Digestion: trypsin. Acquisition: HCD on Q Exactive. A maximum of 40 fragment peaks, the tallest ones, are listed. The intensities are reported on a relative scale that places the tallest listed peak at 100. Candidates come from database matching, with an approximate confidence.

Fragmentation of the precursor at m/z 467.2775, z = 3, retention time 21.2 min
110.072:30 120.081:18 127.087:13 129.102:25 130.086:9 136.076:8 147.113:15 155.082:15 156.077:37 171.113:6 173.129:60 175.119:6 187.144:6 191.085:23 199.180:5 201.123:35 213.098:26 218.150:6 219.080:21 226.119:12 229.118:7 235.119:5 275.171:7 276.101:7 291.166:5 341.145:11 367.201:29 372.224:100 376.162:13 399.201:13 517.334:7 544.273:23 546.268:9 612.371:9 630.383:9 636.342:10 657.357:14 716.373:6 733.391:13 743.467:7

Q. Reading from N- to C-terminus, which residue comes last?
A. That is lysine (K).

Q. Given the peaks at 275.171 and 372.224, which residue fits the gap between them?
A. Spacing 97.053 -> proline (P), residue mass 97.053.

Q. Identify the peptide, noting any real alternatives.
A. KTVTLSIIGDPGAK
Confidence: confident, 99%
Alternative assignments: n/a

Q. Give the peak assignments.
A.
y1-18 129.102
y1-17 130.086
y1 147.113
y2-17 201.123
y2 218.150
internal-PGA 226.119
y3 275.171
internal-DPGA 341.145
y4 372.224
y6 544.273
b6-18 612.371
b6 630.383
y7 657.357
b7 743.467

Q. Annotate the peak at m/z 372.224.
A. What appears at m/z 372.224 is y4, namely the last 4 residues (PGAK), charge 1+.

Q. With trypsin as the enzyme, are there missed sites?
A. 1 altogether: after K1.

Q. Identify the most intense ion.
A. The ion observed at m/z 372.224 is y4. It represents the last 4 residues (PGAK), charge 1+.